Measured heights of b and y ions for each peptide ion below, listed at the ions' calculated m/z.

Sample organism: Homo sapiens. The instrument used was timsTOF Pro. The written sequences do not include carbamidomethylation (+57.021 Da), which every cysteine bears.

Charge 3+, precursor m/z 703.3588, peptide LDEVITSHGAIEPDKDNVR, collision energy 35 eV
[358.161, 43] = b3; [388.230, 31] = y3; [422.220, 65] = y7^2; [457.229, 26] = b4; [503.257, 46] = y4;
[512.259, 36] = b10^2; [631.352, 30] = y5; [675.842, 70] = y12^2; [719.358, 45] = y13^2; [746.379, 18] = y6;
[769.882, 25] = y14^2; [826.424, 100] = y15^2; [843.432, 36] = y7; [875.958, 24] = y16^2; [940.479, 52] = y17^2;
[972.474, 24] = y8; [1085.559, 21] = y9; [1213.617, 23] = y11

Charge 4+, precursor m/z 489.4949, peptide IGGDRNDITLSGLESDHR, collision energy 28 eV
[312.178, 64] = y2; [471.736, 85] = b9^2; [499.262, 66] = b5; [514.237, 55] = y4; [614.320, 14] = y11^2;
[643.279, 95] = y5; [728.332, 95] = b7; [756.363, 63] = y6; [813.385, 93] = y7; [900.417, 100] = y8;
[1013.501, 87] = y9; [1114.549, 48] = y10

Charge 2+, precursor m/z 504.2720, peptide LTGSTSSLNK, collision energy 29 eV
[359.193, 13] = b4; [374.240, 17] = y3; [460.240, 7] = b5; [548.304, 9] = y5; [649.352, 29] = y6;
[736.384, 18] = y7; [793.405, 100] = y8; [894.453, 20] = y9

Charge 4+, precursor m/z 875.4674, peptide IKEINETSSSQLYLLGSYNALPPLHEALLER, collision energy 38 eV
[417.246, 91] = y3; [587.833, 100] = y10^2; [665.846, 88] = b12^2; [747.378, 66] = b13^2; [890.473, 32] = y16^2;
[947.015, 93] = y17^2; [1002.510, 96] = b9; [1003.557, 71] = y18^2; [1077.605, 96] = y9; [1085.089, 49] = y19^2;
[1141.631, 8] = y20^2; [1174.658, 47] = y10; [1217.601, 62] = b11; [1330.685, 93] = b12; [1472.822, 68] = y13;
[1493.748, 52] = b13; [1606.832, 8] = b14

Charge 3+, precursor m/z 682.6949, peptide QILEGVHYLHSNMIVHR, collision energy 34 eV
[312.178, 58] = y2; [411.246, 65] = y3; [428.727, 45] = y7^2; [484.277, 27] = b4; [524.330, 31] = y4;
[553.798, 59] = y9^2; [655.371, 43] = y5; [703.859, 100] = y11^2; [753.393, 35] = y12^2; [769.414, 55] = y6;
[777.425, 28] = b7; [781.904, 87] = y13^2; [846.425, 50] = y14^2; [856.446, 44] = y7; [902.967, 62] = y15^2;
[936.483, 37] = b16^2; [993.505, 61] = y8; [1053.573, 11] = b9; [1106.589, 7] = y9; [1269.652, 38] = y10

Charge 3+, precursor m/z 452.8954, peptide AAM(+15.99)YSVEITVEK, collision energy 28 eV
[476.271, 100] = y4; [589.356, 60] = y5; [639.281, 32] = b6; [718.398, 67] = y6; [768.323, 48] = b7

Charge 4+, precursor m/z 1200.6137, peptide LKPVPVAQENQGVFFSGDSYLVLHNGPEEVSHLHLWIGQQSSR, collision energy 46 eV
[438.307, 100] = b4; [662.322, 56] = y6; [662.860, 58] = y11^2; [775.406, 65] = y7; [961.485, 41] = y8;
[1001.007, 76] = b19^2; [1030.519, 18] = y18^2; [1139.081, 80] = b21^2; [1156.070, 71] = y20^2; [1204.668, 30] = b11;
[1211.628, 7] = y10

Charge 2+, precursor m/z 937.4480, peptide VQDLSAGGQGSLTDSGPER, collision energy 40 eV
[343.161, 58] = b3; [401.214, 56] = y3; [456.245, 58] = b4; [458.236, 77] = y4; [543.277, 32] = b5;
[545.268, 100] = y5; [614.314, 72] = b6; [660.295, 57] = y6; [671.336, 57] = b7; [728.357, 66] = b8;
[761.342, 64] = y7; [856.416, 29] = b9; [874.427, 68] = y8; [913.437, 46] = b10; [1000.469, 83] = b11;
[1018.480, 44] = y10; [1113.553, 62] = b12; [1146.539, 46] = y11; [1203.560, 31] = y12; [1260.582, 29] = y13;
[1331.619, 17] = y14; [1418.651, 52] = y15; [1646.762, 32] = y17